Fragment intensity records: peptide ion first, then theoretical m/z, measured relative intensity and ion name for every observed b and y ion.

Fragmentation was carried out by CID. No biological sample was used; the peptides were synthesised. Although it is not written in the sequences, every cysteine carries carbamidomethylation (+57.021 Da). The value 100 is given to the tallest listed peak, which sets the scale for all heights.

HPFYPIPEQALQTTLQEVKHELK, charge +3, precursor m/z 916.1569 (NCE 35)
m_z:260.197; rel_int:1; ann:y2
m_z:263.653; rel_int:1; ann:y4++
m_z:377.235; rel_int:1; ann:y6++
m_z:378.197; rel_int:1; ann:b6++
m_z:382.187; rel_int:1; ann:b3
m_z:389.239; rel_int:1; ann:y3
m_z:491.245; rel_int:1; ann:b8++
m_z:505.785; rel_int:1; ann:y8++
m_z:526.298; rel_int:14; ann:y4
m_z:545.251; rel_int:2; ann:b4
m_z:555.274; rel_int:2; ann:b9++
m_z:562.327; rel_int:1; ann:y9++
m_z:590.793; rel_int:2; ann:b10++
m_z:642.303; rel_int:1; ann:b5
m_z:647.335; rel_int:1; ann:b11++
m_z:654.393; rel_int:4; ann:y5
m_z:663.375; rel_int:3; ann:y11++
m_z:711.364; rel_int:2; ann:b12++
m_z:727.404; rel_int:3; ann:y12++
m_z:753.462; rel_int:7; ann:y6
m_z:755.388; rel_int:2; ann:b6
m_z:783.946; rel_int:3; ann:y13++
m_z:812.412; rel_int:1; ann:b14++
m_z:819.465; rel_int:3; ann:y14++
m_z:852.440; rel_int:11; ann:b7
m_z:868.954; rel_int:4; ann:b15++
m_z:882.504; rel_int:6; ann:y7
m_z:883.494; rel_int:7; ann:y15++
m_z:932.983; rel_int:1; ann:b16++
m_z:948.015; rel_int:1; ann:y16++
m_z:981.483; rel_int:1; ann:b8
m_z:996.542; rel_int:11; ann:y17++
m_z:997.505; rel_int:5; ann:b17++
m_z:1010.563; rel_int:5; ann:y8
m_z:1047.039; rel_int:3; ann:b18++
m_z:1053.084; rel_int:1; ann:y18++
m_z:1101.610; rel_int:42; ann:y19++
m_z:1109.542; rel_int:1; ann:b9
m_z:1111.086; rel_int:1; ann:b19++
m_z:1123.647; rel_int:4; ann:y9
m_z:1179.616; rel_int:3; ann:b20++
m_z:1180.579; rel_int:2; ann:b10
m_z:1183.142; rel_int:100; ann:y20++
m_z:1224.695; rel_int:3; ann:y10
m_z:1244.137; rel_int:2; ann:b21++
m_z:1256.676; rel_int:87; ann:y21++
m_z:1293.663; rel_int:1; ann:b11
m_z:1300.679; rel_int:2; ann:b22++
m_z:1305.202; rel_int:7; ann:y22++
m_z:1325.742; rel_int:4; ann:y11
m_z:1421.721; rel_int:1; ann:b12
m_z:1453.801; rel_int:2; ann:y12
m_z:1522.769; rel_int:1; ann:b13
m_z:1566.885; rel_int:1; ann:y13
m_z:1637.922; rel_int:1; ann:y14
m_z:1736.901; rel_int:1; ann:b15
m_z:1765.981; rel_int:1; ann:y15
m_z:1992.076; rel_int:1; ann:y17

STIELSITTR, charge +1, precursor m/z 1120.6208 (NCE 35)
m_z:377.214; rel_int:7; ann:y3
m_z:431.214; rel_int:10; ann:b4
m_z:490.298; rel_int:5; ann:y4
m_z:544.298; rel_int:4; ann:b5
m_z:577.330; rel_int:10; ann:y5
m_z:631.330; rel_int:3; ann:b6
m_z:690.414; rel_int:100; ann:y6
m_z:744.414; rel_int:1; ann:b7
m_z:819.457; rel_int:4; ann:y7
m_z:845.461; rel_int:2; ann:b8
m_z:932.541; rel_int:7; ann:y8
m_z:946.509; rel_int:1; ann:b9
m_z:1033.589; rel_int:2; ann:y9

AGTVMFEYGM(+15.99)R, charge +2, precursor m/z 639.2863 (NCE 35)
m_z:230.114; rel_int:3; ann:b3
m_z:322.154; rel_int:3; ann:y2
m_z:329.182; rel_int:8; ann:b4
m_z:336.145; rel_int:1; ann:y5++
m_z:379.176; rel_int:21; ann:y3
m_z:409.679; rel_int:1; ann:y6++
m_z:460.222; rel_int:14; ann:b5
m_z:475.199; rel_int:7; ann:y7++
m_z:524.733; rel_int:17; ann:y8++
m_z:542.239; rel_int:34; ann:y4
m_z:575.257; rel_int:12; ann:y9++
m_z:607.291; rel_int:30; ann:b6
m_z:671.282; rel_int:36; ann:y5
m_z:736.333; rel_int:10; ann:b7
m_z:818.350; rel_int:86; ann:y6
m_z:899.397; rel_int:10; ann:b8
m_z:949.391; rel_int:100; ann:y7
m_z:956.418; rel_int:3; ann:b9
m_z:1048.459; rel_int:11; ann:y8
m_z:1103.454; rel_int:8; ann:b10
m_z:1149.507; rel_int:1; ann:y9
m_z:1206.528; rel_int:1; ann:y10

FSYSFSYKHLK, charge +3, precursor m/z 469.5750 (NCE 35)
m_z:147.113; rel_int:1; ann:y1
m_z:199.132; rel_int:1; ann:y3++
m_z:235.108; rel_int:13; ann:b2
m_z:260.197; rel_int:1; ann:y2
m_z:263.179; rel_int:1; ann:y4++
m_z:344.711; rel_int:1; ann:y5++
m_z:388.227; rel_int:1; ann:y6++
m_z:397.256; rel_int:2; ann:y3
m_z:398.171; rel_int:1; ann:b3
m_z:461.761; rel_int:2; ann:y7++
m_z:485.203; rel_int:1; ann:b4
m_z:505.277; rel_int:10; ann:y8++
m_z:505.735; rel_int:4; ann:b8++
m_z:525.351; rel_int:1; ann:y4
m_z:574.264; rel_int:1; ann:b9++
m_z:586.809; rel_int:100; ann:y9++
m_z:630.325; rel_int:96; ann:y10++
m_z:630.806; rel_int:96; ann:b10++
m_z:632.271; rel_int:1; ann:b5
m_z:688.414; rel_int:1; ann:y5
m_z:719.304; rel_int:1; ann:b6
m_z:775.446; rel_int:1; ann:y6
m_z:882.367; rel_int:1; ann:b7
m_z:922.515; rel_int:1; ann:y7
m_z:1009.547; rel_int:1; ann:y8
m_z:1010.462; rel_int:1; ann:b8

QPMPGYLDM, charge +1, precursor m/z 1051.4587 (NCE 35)
m_z:357.159; rel_int:1; ann:b3
m_z:378.169; rel_int:1; ann:y3
m_z:511.233; rel_int:1; ann:b5
m_z:541.233; rel_int:1; ann:y4
m_z:598.254; rel_int:1; ann:y5
m_z:674.297; rel_int:3; ann:b6
m_z:695.307; rel_int:100; ann:y6
m_z:787.381; rel_int:4; ann:b7
m_z:826.347; rel_int:21; ann:y7
m_z:902.408; rel_int:9; ann:b8
m_z:923.400; rel_int:4; ann:y8